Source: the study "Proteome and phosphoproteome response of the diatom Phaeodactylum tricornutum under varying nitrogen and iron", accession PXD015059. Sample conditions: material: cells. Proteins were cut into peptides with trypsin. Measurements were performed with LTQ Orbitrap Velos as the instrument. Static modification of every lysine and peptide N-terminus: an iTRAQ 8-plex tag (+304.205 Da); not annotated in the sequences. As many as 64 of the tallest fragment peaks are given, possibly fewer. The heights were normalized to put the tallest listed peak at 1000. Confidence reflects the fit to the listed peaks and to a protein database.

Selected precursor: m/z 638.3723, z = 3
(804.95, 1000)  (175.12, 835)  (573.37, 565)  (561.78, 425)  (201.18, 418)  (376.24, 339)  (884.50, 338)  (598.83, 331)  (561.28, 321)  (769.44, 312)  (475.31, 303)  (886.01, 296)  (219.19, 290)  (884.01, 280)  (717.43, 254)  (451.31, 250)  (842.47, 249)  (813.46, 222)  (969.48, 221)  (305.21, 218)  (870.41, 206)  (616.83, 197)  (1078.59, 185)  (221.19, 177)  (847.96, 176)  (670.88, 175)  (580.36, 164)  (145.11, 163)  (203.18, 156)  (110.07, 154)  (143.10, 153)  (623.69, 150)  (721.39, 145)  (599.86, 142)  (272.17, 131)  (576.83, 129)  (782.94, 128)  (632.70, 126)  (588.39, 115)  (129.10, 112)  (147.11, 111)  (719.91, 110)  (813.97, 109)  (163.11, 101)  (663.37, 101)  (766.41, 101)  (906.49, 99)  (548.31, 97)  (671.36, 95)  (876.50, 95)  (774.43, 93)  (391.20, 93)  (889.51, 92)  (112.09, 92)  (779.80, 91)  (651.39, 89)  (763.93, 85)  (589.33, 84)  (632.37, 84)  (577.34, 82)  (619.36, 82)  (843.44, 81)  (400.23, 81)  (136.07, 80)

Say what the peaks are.
ion	m/z
y1 +R	175.12
y5	573.37
y8 +GPN(deam)	842.47
y10++ +PR	548.31
y11++ +T	598.83
y12++ +E	663.37
y13++ +I	719.91
y14++ +V	769.44
b1 +A	376.24
b2 +V	475.31
b3 +I	588.39
b4 +E	717.43
b10++	670.88
b11++ +T	721.39
b13++ +IA	813.46
y6-NH3	671.36
y10-NH3	1078.59
b13-NH3++	804.95
precursor-H2O+++	632.37
precursor-NH3+++	632.70
imm R-NH3	112.09

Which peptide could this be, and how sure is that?
AVIETPRGPN(deam)TIAIR
Probability: 0.99